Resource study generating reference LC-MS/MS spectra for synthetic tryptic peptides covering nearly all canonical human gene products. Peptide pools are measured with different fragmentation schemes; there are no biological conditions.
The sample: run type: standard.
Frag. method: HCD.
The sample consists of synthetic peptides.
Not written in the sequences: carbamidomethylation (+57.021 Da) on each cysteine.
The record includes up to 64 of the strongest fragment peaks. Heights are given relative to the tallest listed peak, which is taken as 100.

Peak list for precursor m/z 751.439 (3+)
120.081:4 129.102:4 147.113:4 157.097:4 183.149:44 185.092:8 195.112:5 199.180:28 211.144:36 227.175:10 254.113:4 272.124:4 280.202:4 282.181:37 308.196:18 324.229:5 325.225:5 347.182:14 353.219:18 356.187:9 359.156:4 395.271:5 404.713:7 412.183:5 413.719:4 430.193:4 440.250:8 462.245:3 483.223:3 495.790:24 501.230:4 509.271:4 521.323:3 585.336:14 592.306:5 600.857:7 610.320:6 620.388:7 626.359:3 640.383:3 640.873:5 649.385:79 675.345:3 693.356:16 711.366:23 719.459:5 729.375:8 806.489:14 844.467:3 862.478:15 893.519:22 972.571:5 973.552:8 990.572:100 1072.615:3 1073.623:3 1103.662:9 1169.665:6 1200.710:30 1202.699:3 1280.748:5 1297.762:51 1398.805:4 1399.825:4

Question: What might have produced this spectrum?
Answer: {"LLPLAASSTTPPLPSSVVRAFK": 0.99}

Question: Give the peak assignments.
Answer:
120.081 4 imm(F)
129.102 4 y1-H2O
147.113 4 y1
157.097 4 internal PS-CO
183.149 44 internal LP-CO
185.092 8 internal PS
195.112 5 internal PP
199.180 28 a2
211.144 36 internal LP
227.175 10 b2
254.113 4 internal PSS-H2O
272.124 4 internal PSS
280.202 4 unknown
282.181 37 internal PLA
308.196 18 internal PPL
324.229 5 b3
325.225 5 unknown
347.182 14 unknown
353.219 18 internal PLAA
356.187 9 unknown
359.156 4 unknown
395.271 5 unknown
404.713 7 unknown
412.183 5 unknown
413.719 4 unknown
430.193 4 unknown
440.250 8 internal PLAAS
462.245 3 unknown
483.223 3 unknown
495.790 24 y9(2+)
501.230 4 unknown
509.271 4 unknown
521.323 3 y4
585.336 14 unknown
592.306 5 unknown
600.857 7 y11(2+)
610.320 6 unknown
620.388 7 y5
626.359 3 internal PSSVVR
640.383 3 y12-H2O(2+)
640.873 5 y12-NH3(2+)
649.385 79 y12(2+)
675.345 3 unknown
693.356 16 unknown
711.366 23 unknown
719.459 5 y6
729.375 8 unknown
806.489 14 y7
844.467 3 unknown
862.478 15 unknown
893.519 22 y8
972.571 5 y9-H2O
973.552 8 y9-NH3
990.572 100 y9
1072.615 3 unknown
1073.623 3 unknown
1103.662 9 y10
1169.665 6 unknown
1200.710 30 y11
1202.699 3 unknown
1280.748 5 y12-NH3
1297.762 51 y12
1398.805 4 y13
1399.825 4 unknown

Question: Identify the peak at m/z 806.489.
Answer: Identity of m/z 806.489: y7 - the last 7 residues (SVVRAFK), charge 1+.

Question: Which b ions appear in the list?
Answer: b2 and b3.

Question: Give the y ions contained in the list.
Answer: y1, y4, y5, y6, y7, y8, y9, y10, y11, y12 and y13.